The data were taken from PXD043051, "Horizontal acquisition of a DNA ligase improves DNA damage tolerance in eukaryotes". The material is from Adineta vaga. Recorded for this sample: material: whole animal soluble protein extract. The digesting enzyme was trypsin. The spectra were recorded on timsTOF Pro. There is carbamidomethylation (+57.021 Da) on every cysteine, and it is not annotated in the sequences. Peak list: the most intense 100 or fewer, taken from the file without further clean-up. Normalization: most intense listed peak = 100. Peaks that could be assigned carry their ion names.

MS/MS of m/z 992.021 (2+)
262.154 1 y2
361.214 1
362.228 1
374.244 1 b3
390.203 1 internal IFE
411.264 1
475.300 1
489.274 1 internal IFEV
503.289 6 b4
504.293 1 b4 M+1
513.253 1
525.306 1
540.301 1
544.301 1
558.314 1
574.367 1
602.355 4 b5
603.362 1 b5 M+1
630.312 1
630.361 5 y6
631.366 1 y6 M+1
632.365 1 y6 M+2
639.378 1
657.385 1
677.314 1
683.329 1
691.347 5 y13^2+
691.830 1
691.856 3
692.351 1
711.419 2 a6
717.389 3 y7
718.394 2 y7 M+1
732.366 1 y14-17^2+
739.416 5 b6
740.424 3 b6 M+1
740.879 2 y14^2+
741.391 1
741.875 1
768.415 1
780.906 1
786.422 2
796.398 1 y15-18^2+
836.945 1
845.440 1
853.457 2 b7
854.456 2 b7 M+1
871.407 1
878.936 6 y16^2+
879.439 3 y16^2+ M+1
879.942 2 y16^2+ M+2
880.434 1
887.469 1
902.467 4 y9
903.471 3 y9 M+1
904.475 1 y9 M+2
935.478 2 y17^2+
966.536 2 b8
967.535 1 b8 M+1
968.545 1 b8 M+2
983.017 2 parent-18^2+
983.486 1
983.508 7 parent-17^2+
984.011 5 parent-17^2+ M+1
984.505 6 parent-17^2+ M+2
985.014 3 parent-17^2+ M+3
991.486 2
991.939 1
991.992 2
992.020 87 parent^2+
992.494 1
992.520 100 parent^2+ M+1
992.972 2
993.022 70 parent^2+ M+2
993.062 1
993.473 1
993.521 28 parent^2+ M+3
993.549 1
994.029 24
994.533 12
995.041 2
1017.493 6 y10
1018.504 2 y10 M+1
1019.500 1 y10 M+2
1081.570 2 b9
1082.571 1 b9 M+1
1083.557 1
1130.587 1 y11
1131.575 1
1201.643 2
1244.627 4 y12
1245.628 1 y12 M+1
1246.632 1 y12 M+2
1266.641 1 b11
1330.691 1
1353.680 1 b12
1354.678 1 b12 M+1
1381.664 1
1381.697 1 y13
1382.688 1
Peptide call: IIFEVHNIDNASPATVSR
Chance of being right: 80%
Other candidates: LIFEVHNIDNASPATVSR 20%